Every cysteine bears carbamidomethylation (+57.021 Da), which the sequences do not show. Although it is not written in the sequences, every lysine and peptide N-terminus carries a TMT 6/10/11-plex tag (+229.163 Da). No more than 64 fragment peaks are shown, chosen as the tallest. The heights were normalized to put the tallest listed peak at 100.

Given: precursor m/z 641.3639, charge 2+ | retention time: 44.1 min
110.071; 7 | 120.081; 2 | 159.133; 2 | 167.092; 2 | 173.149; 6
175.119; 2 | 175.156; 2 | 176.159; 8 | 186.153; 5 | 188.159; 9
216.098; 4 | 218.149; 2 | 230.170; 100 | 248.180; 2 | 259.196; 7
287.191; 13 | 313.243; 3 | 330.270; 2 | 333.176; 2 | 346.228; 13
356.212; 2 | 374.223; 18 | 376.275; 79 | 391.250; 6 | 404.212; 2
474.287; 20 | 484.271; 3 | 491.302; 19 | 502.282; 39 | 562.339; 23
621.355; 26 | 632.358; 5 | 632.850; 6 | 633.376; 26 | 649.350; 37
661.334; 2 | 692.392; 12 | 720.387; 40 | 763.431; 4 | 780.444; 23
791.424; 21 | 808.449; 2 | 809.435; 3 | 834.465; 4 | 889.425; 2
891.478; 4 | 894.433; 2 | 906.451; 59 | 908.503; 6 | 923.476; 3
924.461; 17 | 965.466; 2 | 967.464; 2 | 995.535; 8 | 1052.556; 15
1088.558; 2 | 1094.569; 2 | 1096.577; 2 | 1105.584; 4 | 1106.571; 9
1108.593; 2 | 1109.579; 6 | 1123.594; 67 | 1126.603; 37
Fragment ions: 120.081 F immonium | 216.098 int. SQ | 230.170 tag ion | 259.196 a1 | 287.191 b1 | 346.228 a2 | 356.212 b2-H2O | 374.223 b2 | 376.275 y1 | 474.287 a3 | 484.271 b3-H2O | 491.302 y2 | 502.282 b3 | 562.339 y3 | 621.355 a4 | 632.358 precursor-H2O 2+ | 632.850 precursor-NH3 2+ | 633.376 y4 | 649.350 b4 | 692.392 a5 | 720.387 b5 | 763.431 a6 | 780.444 y5 | 791.424 b6 | 889.425 b7-NH3 | 891.478 y6-NH3 | 906.451 b7 | 908.503 y6 | 995.535 y7
Call: GSQFAADK (high)
Monoisotopic mass: 1280.7130 Da | Intensity explained: 72% | Backbone bonds with an ion: 7 of 7 | Precursor neutral mass: 1280.713 Da | Order not fixed by the main ion series: none

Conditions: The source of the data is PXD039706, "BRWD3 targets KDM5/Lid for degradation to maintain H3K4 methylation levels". The sample derives from Drosophila melanogaster. Recorded for this sample: material: embryos; time: 18-24 h after egg laying; extract: anti-HA immunoprecipitation; mixed conditions: BRWD3-HA IP and Oregon-R control IP, 3 replicates each. The protease here was trypsin. Instrument = Orbitrap Fusion; fragmentation = HCD.